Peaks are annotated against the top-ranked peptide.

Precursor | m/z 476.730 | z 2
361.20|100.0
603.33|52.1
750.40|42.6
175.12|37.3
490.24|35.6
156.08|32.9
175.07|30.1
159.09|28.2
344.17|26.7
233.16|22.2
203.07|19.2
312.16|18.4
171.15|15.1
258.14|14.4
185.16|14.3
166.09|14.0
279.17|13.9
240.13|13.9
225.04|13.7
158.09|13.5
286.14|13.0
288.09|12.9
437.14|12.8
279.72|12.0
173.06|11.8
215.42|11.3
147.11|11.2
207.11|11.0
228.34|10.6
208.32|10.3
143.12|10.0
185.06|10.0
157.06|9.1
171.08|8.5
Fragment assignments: 158.09 [y1-NH3] | 159.09 [imm. W] | 175.07 [a2] | 175.12 [y1] | 185.06 [b2-H2O] | 203.07 [b2] | 344.17 [y2-NH3] | 361.20 [y2] | 490.24 [y3] | 603.33 [y4] | 750.40 [y5]
Plausible peptides: {"DSFLEWR": "99%"}
Modifications: none
Theoretical neutral mass: 951.4450 Da
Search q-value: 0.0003
From protein: Large subunit GTPase 1 (MMYC01_205367, A0A175W1P9)
Position in protein: 145-151
Organism: Madurella mycetomatis
Neutral mass: 951.445 Da
Order not fixed by the main ion series: D1-S2

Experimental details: Organism(s): Madurella mycetomatis. Experimental condition: strain: MM55; material: mycelia; treatment: iron limitation; time: 7 days; medium: iron-deplete yeast nitrogen base with glucose and glutamine, pH 6.5; extract: SDS lysate, FASP tryptic digest. Enzyme: trypsin. Tandem mass spectra were obtained on Q Exactive by means of HCD fragmentation.